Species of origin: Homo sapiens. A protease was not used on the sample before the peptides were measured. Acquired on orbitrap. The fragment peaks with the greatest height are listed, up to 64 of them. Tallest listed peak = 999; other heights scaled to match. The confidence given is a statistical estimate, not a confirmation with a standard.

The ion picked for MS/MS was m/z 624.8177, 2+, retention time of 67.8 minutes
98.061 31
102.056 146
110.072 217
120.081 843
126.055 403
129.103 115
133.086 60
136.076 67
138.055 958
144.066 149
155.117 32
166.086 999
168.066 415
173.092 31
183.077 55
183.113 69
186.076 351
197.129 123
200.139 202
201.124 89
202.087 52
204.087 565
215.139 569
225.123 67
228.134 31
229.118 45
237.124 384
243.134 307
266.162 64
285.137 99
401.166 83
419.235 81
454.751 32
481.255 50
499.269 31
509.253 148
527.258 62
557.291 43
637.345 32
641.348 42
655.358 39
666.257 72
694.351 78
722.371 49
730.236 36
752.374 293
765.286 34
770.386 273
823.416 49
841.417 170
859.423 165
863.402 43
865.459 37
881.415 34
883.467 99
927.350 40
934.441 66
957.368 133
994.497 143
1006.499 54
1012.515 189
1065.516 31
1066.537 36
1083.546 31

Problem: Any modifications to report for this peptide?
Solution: None to report.

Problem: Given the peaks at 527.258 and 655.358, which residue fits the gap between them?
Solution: The spacing of 128.100 matches lysine (K), whose residue mass is 128.095.

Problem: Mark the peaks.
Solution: y1 +F 166.086 | y2 +A 237.124 | y6 722.371 | y7 +H 859.423 | y8 +F 1006.499 | b2 +EL 243.134 | b4 +FH 527.258 | b5 +K 655.358 | b6 +D 770.386 | b7 +I 883.467 | b8 +E 1012.515 | b9 +A 1083.546 | y7-18 841.417 | b2-18 225.123 | b4-18 509.253 | b5-18 637.345 | b6-18 752.374 | b7-18 865.459 | b8-18 994.497 | a1 102.056 | a2 215.139 | a4 499.269 | int DI-28 201.124 | int DI 229.118 | int HK 266.162 | int FH 285.137 | imm H 110.072 | imm F 120.081

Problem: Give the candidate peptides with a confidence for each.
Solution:
1) ELFHKDIEAF: high, 99%

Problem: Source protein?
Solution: Intermembrane lipid transfer protein VPS13A (VPS13A, Q96RL7), residues 2739 to 2748.

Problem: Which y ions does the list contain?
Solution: y1, y2, y6, y7 and y8.

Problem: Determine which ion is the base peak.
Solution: Peak at m/z 166.086, assigned y1: the last residue (F), charge 1+.

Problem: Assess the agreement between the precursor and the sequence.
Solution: theoretical_mz=624.8166; error=+1.8 ppm.